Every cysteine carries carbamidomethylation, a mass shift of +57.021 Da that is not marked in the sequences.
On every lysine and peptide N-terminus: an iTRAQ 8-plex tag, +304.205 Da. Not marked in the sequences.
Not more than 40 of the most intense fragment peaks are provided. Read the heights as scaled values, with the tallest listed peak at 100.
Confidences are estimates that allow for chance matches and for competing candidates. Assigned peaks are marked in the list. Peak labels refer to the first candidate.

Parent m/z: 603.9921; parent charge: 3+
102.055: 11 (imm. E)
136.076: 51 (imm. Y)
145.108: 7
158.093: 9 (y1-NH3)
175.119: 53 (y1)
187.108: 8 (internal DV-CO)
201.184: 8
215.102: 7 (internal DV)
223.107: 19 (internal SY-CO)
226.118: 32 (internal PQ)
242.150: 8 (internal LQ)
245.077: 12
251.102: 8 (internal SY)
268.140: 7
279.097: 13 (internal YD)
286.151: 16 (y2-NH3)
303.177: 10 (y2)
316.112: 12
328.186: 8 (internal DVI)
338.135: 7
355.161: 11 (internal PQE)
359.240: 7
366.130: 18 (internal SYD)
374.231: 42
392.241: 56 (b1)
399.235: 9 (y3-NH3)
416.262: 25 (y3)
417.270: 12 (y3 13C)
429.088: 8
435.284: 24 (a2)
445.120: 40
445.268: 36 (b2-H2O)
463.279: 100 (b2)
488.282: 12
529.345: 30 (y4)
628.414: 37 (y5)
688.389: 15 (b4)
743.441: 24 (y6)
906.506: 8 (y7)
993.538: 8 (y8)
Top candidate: SAPQESYDVILQR (confident)
Calculated mass: 1808.9575 Da; Mass error: -1.7 ppm; Cleavages seen: 11 of 12; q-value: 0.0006; Neutral mass: 1808.954 Da; Order taken from the database: P3-Q4

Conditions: The sample is from Rattus rattus. The sample: material: INS-1E insulinoma cells; strain: INS-1E. Digestion of the proteins employed trypsin. Fragment spectra were generated by HCD and measured on LTQ Orbitrap Velos.